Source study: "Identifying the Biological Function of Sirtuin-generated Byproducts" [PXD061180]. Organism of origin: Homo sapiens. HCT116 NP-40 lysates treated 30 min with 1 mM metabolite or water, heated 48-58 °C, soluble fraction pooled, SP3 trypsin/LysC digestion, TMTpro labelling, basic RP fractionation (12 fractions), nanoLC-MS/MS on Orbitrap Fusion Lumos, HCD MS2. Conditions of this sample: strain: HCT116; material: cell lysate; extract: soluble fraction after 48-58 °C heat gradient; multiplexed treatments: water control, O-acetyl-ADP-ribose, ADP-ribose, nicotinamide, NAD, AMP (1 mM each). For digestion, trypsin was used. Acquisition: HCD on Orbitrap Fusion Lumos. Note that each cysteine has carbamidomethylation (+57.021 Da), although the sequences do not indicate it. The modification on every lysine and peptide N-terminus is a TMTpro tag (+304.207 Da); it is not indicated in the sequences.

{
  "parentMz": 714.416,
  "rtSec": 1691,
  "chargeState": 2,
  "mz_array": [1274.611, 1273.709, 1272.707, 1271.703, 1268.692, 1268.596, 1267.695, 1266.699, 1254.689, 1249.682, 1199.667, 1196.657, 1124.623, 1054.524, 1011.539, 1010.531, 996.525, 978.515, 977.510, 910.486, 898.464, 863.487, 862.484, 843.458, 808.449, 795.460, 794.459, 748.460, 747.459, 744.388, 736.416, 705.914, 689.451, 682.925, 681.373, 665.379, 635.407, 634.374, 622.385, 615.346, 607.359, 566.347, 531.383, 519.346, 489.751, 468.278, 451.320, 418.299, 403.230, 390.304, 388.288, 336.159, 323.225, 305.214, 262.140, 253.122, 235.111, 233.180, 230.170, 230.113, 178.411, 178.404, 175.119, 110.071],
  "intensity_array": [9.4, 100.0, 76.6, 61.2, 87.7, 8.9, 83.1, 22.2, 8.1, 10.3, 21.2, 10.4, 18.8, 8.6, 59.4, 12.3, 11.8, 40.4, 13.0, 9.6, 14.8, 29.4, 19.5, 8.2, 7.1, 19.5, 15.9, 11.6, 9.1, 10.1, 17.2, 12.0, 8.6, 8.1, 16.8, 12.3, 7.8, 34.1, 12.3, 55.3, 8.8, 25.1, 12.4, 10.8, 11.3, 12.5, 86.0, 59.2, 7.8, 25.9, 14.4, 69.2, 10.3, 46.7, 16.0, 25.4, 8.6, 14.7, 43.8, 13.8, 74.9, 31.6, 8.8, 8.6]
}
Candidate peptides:
  ITDIDDK: 0.99
Elemental formula: C50[13C]14H108N10[15N]4O21 | Bonds covered: 6 of 6 | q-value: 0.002 | Protein: Cysteine--tRNA ligase, cytoplasmic (CARS1, P49589) | Residues: 95-101 | Neutral mass: 1426.817 Da | Order taken from the database: none
Interpreted peaks: {"tag ion": 305.214, "a1": 390.304, "b1": 418.299, "y1": 451.320, "b2": 519.346, "y2": 566.347, "b3": 634.374, "y3": 681.373, "b4": 747.459, "y4": 794.459, "b5": 862.484, "b6": 977.510, "y6": 1010.531}